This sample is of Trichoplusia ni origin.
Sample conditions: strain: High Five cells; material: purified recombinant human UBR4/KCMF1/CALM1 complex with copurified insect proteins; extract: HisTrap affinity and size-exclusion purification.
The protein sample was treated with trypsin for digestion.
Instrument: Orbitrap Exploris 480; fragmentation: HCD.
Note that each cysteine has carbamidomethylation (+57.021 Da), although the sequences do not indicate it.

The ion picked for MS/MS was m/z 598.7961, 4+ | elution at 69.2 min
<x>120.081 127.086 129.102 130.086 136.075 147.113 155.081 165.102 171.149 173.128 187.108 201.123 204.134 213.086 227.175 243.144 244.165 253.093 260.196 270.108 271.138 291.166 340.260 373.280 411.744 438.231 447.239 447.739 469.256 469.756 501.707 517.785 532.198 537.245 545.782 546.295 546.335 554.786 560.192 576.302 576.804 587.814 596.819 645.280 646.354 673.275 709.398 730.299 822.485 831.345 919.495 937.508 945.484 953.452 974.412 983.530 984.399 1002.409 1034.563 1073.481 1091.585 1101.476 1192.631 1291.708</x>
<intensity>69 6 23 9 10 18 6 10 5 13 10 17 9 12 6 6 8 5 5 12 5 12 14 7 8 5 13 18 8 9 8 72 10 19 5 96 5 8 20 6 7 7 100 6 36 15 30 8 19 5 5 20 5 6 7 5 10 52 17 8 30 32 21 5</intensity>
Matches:
#1 FCDHIGTGGGVVTGPDLYRVSGK (high, 99%)
Modifications: only the fixed ones
Molecular formula: C104H162N30O33S
Calculated mass: 2391.1641 Da
Cleavages seen: 16 of 22
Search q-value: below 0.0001
Source protein: ATP-dependent helicase brm (LOC113492515, A0A7E5VBY5)
Position in protein: 1161-1183
Residues the ladder does not order: F1-H4, R19-V20
Peak labels: 147.113 is y1, 204.134 is y2, 291.166 is y3, 546.335 is y5, 709.398 is y6, 822.485 is y7, 411.744 is y7²⁺, 937.508 is y8, 469.256 is y8²⁺, 1034.563 is y9, 517.785 is y9²⁺, 1091.585 is y10, 546.295 is y10²⁺, 1192.631 is y11, 596.819 is y11²⁺, 1291.708 is y12, 646.354 is y12²⁺, 560.192 is b4, 673.275 is b5, 730.299 is b6, 831.345 is b7, 1002.409 is b10, 501.707 is b10²⁺, 1101.476 is b11, 129.102 is y1-H2O, 130.086 is y1-NH3, 187.108 is y2-NH3, 919.495 is y8-H2O, 587.814 is y11-H2O²⁺, 984.399 is b10-H2O, 532.198 is a4, 645.280 is a5, 974.412 is a10, 1073.481 is a11, 127.086 is GP-CO internal, 155.081 is GP internal, 173.128 is VT-CO internal, 201.123 is VT internal, 213.086 is PD internal, 253.093 is DH internal, 270.108 is GPD internal, 271.138 is GGGV internal, 120.081 is imm F, 136.075 is imm Y, 469.756 is y8²⁺ iso1